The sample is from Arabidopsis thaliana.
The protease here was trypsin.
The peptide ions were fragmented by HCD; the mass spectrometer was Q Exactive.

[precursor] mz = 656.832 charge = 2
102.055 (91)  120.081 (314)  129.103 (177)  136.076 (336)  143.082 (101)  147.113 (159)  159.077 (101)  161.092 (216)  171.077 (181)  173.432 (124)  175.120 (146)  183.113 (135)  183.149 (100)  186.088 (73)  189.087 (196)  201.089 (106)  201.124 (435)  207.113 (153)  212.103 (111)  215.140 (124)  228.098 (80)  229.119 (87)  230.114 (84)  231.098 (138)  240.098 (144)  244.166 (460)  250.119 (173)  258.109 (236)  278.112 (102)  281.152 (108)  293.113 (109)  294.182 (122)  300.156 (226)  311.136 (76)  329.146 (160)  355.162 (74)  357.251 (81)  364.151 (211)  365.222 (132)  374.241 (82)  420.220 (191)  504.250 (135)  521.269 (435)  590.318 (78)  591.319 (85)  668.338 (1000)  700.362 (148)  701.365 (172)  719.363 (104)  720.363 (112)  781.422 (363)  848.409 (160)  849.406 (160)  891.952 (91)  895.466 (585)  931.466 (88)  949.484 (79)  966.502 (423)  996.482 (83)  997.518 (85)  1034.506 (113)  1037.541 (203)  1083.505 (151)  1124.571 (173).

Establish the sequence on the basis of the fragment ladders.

The precursor at m/z 656.832 with charge 2+ has a neutral mass of 1311.649 Da.

Series: y; read from: C-terminus; start: water plus a proton (19.018):
y1 175.120: +156.102 = R
y 420.220: +245.100 = a gap, perhaps M + N
y 521.269: +101.049 = T
y 668.338: +147.069 = F
y 781.422: +113.084 = L/I
y 895.466: +114.044 = N
y 966.502: +71.036 = A
y 1037.541: +71.039 = A
y 1124.571: +87.030 = S
The last y ion falls 188.09 short of MH+, which corresponds to a gap, perhaps S + T

These steps get as far as (188.09 Da)SAANLFT(245.100 Da)R, leaving the gaps open. L = Leu or Ile.

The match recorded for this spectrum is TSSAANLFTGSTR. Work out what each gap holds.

188.09 Da is TS, whose residues add up to 188.080.
245.100 Da is GST, whose residues add up to 245.101.
The whole peptide comes to 1311.642 Da, against 1311.649 measured.

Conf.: 0.99
Explained peaks: 175.12 [y1 +R]; 420.22 [y4 +GST]; 521.27 [y5 +T]; 668.34 [y6 +F]; 781.42 [y7 +L]; 895.47 [y8 +N]; 966.50 [y9 +A]; 1037.54 [y10 +A]; 1124.57 [y11 +S]; 189.09 [b2 +TS]; 949.48 [y9-NH3]; 171.08 [b2-H2O]; 258.11 [b3-H2O]; 329.15 [b4-H2O]; 161.09 [a2]; 143.08 [int. AA]; 159.08 [int. SA]; 186.09 [int. AN]; 212.10 [int. SAA-H2O]; 230.11 [int. SAA]; 120.08 [immonium F]